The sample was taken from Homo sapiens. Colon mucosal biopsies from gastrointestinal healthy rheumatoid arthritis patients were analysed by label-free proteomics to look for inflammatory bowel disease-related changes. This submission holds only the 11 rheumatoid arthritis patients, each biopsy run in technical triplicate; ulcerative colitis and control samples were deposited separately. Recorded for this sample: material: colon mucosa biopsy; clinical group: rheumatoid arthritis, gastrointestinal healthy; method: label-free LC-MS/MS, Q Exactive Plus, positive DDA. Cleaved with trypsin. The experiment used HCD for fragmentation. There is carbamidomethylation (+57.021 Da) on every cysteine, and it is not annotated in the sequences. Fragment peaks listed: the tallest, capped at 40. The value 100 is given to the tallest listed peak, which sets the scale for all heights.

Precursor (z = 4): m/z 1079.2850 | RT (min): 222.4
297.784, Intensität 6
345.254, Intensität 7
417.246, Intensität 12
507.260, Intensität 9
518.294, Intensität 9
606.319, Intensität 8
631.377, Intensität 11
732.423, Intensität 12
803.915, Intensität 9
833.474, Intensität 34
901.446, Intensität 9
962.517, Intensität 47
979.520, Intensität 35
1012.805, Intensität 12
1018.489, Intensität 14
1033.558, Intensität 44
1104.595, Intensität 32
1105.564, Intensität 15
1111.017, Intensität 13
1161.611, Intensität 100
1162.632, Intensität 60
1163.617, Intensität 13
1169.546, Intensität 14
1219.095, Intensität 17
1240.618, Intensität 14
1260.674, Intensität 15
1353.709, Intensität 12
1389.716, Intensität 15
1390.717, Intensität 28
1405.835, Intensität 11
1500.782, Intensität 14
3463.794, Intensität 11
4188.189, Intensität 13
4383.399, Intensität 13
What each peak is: 417.246 (y3), 518.294 (y4), 631.377 (y5), 732.423 (y6), 833.474 (y7), 962.517 (y8), 1033.558 (y9), 1104.595 (y10), 1161.611 (y11), 1260.674 (y12), 1389.716 (y13), 1169.546 (b19^2), 1111.017 (b18-H2O^2)
Assignment: N[Deamidated]REELDKYWSQQIEESTTVVTTQSAEVGAAETTLTELR - 30%; or NREELDKYWSQQIEESTTVVTTQSAEVGAAETTLTELR picked at isotope +1 - 20%; or NREELDKYWSQQ[Deamidated]IEESTTVVTTQSAEVGAAETTLTELR - 20%; or NREELDKYWSQ[Deamidated]QIEESTTVVTTQSAEVGAAETTLTELR - 20%
Protein: Keratin, type I cytoskeletal 18 (KRT18, P05783) | Organism: Homo sapiens | Precursor neutral mass: 4313.111 Da